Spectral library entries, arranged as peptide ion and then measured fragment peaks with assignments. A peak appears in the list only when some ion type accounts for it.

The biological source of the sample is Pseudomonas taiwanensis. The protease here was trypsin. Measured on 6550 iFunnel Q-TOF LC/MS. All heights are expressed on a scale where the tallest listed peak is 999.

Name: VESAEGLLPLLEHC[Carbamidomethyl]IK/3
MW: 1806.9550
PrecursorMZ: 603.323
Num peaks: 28
70.065 117 imm. P
72.081 999 imm. V
74.059 85 y1^2+
86.096 578 imm. L/I
102.054 93 imm. E
129.102 73 y1-18
131.081 105 int SA-28
147.112 78 y1
159.075 52 int SA
201.123 475 a2
229.117 560 b2
288.118 92 int ESA
300.155 81 int EGL
345.137 84 int SAEG
505.280 195 y8^2+
557.295 49 y4
597.318 90 parent-18^3+
646.870 138 y11^2+
686.328 55 b7
781.427 71 y14-18^2+
790.429 157 y14^2+
790.931 280 y14^2+ M+1
799.415 53 b8
845.945 43 y15-18^2+
854.957 47 y15^2+
855.458 74 y15^2+ M+1
1009.549 354 b10
1122.628 68 b11
Conf.: 0.99